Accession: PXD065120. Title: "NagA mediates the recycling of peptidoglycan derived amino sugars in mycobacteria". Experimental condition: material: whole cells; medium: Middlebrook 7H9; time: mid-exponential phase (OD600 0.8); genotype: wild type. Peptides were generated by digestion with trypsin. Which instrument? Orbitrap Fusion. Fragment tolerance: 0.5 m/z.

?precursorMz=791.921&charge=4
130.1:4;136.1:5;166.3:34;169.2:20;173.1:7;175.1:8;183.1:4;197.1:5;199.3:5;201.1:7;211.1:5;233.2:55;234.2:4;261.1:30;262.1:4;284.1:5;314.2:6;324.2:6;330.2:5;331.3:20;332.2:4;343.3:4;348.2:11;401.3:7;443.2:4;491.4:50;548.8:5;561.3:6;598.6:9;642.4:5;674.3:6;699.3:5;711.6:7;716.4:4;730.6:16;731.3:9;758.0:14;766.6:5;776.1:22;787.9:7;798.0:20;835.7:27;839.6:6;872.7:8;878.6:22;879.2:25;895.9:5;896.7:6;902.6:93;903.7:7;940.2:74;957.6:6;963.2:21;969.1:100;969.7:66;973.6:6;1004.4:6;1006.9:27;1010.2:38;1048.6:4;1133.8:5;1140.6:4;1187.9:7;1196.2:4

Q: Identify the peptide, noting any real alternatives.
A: M(+15.99)LSLAEISDRLEIQQLLVDYSTAIDRR
Conf.: 99%

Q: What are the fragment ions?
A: 969.1 -> y25+++ | 902.6 -> y23+++ | 940.2 -> y24+++ | 233.2 -> a2 | 491.4 -> y8++ | 166.3 -> y2++ | 261.1 -> b2 | 835.7 -> y21+++ | 1006.9 -> y26+++ | 878.6 -> y22+++ | 963.2 -> y25-H2O+++ or y25-NH3+++ | 798.0 -> y20+++ | 331.3 -> y2 | 730.6 -> y18+++ | 348.2 -> b3 | 731.3 -> y6 | 598.6 -> y10++ | 872.7 -> b15++ | 175.1 -> y1 | 839.6 -> y14++ | 314.2 -> y2-NH3 | 548.8 -> y9++ | 895.9 -> y15++ | 136.1 -> Imm-Y | 330.2 -> b3-H2O | 1196.2 -> y20++ | 443.2 -> b4-H2O

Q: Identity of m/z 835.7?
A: At m/z 835.7: y21+++, corresponding to the last 21 residues (ISDRLEIQQLLVDYSTAIDRR), charge 3+.

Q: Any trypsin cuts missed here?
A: The number of missed sites is 2: after R10 and R26.

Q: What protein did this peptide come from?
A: SnoaL-like domain-containing protein (MSMEI_2373, I7G6J1), residues 6 to 32; it is shared, with other genes numbering 1.